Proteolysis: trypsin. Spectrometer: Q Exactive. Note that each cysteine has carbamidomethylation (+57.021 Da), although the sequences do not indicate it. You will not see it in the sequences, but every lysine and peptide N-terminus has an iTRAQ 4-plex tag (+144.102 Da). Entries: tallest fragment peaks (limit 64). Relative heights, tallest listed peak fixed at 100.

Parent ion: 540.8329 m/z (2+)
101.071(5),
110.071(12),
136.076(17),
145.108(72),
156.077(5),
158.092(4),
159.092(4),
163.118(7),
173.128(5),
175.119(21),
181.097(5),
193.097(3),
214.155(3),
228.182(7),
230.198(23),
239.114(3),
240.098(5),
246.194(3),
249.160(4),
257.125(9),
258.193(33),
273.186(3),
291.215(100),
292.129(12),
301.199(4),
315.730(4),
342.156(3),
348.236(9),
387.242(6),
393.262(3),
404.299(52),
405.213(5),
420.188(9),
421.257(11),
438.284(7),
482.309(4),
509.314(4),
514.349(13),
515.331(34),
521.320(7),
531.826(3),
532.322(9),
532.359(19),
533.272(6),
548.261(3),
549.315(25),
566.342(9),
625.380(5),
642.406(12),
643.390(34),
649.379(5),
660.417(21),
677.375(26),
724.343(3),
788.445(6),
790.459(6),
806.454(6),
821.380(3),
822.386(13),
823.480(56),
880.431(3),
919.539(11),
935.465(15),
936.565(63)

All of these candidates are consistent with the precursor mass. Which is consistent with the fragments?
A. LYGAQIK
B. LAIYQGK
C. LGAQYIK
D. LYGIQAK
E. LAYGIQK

The answer is LYGAQIK, option A.

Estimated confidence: probable
Peak labels:
m/z 101.07: imm Q
m/z 136.08: imm Y
m/z 145.11: cleaved tag
m/z 230.20: a1
m/z 257.13: int. GAQ
m/z 258.19: b1
m/z 291.22: y1
m/z 292.13: int. YGA
m/z 393.26: a2
m/z 404.30: y2
m/z 420.19: int. YGAQ
m/z 421.26: b2
m/z 514.35: y3-H2O
m/z 515.33: y3-NH3
m/z 521.32: a4
m/z 531.83: parent-H2O++
m/z 532.32: parent-NH3++
m/z 532.36: y3
m/z 549.32: b4
m/z 643.39: y5-NH3
m/z 649.38: a5
m/z 660.42: y5
m/z 677.38: b5
m/z 790.46: b6
m/z 806.45: y6-NH3
m/z 823.48: y6